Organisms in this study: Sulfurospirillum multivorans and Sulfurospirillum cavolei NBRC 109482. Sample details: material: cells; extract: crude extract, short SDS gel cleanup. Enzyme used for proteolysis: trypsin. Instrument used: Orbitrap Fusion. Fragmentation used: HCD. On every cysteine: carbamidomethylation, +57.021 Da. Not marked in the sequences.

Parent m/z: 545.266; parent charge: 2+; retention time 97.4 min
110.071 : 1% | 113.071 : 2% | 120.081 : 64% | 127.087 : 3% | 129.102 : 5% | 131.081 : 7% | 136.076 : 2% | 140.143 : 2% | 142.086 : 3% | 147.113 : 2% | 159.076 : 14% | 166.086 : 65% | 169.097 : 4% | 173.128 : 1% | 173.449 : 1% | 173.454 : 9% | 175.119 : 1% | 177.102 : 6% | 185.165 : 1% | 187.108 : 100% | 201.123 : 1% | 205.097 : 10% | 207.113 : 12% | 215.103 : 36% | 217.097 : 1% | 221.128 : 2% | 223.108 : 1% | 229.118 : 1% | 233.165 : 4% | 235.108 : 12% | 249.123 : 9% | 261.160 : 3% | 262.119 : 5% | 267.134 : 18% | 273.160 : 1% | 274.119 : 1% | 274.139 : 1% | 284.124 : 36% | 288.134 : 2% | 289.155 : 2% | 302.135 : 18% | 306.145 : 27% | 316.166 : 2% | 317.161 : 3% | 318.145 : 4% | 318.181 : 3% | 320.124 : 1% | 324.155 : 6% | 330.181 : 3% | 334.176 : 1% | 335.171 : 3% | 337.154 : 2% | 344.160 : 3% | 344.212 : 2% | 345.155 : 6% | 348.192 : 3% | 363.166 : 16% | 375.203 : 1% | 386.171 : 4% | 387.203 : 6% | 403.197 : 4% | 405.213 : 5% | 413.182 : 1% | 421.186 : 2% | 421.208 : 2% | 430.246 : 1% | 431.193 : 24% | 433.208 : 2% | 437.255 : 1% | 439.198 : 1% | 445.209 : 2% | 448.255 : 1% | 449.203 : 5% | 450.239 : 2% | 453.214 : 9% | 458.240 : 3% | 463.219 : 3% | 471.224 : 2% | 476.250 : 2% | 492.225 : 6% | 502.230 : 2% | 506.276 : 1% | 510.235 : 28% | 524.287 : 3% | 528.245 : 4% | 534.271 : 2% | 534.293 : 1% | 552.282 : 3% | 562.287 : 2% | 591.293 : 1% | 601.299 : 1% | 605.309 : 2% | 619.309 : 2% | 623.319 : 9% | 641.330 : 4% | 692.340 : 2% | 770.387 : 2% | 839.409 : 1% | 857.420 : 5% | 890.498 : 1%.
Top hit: DVSFIGFGTF
Estimated probability: 0.99
Elemental formula: C53H72N10O15
Intensity explained: 81%
Bond coverage: 8 of 9
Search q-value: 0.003
Organism: Sulfurospirillum multivorans
Neutral mass: 1088.517 Da
Termini: one end was not made by the enzyme
Fragment assignments: 166.086 (y1); 267.134 (y2); 324.155 (y3); 471.224 (y4); 528.245 (y5); 641.330 (y6); 215.103 (b2); 302.135 (b3); 449.203 (b4); 562.287 (b5); 619.309 (b6); 249.123 (y2-H2O); 306.145 (y3-H2O); 453.214 (y4-H2O); 510.235 (y5-H2O); 623.319 (y6-H2O); 770.387 (y7-H2O); 857.420 (y8-H2O); 284.124 (b3-H2O); 431.193 (b4-H2O); 601.299 (b6-H2O); 187.108 (a2); 274.139 (a3); 421.208 (a4); 534.293 (a5); 131.081 (int GT-CO); 159.076 (int GT); 177.102 (int GF-CO); 205.097 (int GF); 207.113 (int SF-CO); 217.097 (int SF-H2O); 233.165 (int FI-CO); 235.108 (int SF); 261.160 (int FI); 262.119 (int GFG); 316.166 (int VSF-H2O); 318.181 (int FIG); 330.181 (int SFI-H2O); 334.176 (int VSF); 348.192 (int SFI); 363.166 (int GFGT); 375.203 (int IGFG); 405.213 (int SFIG); 120.081 (imm F)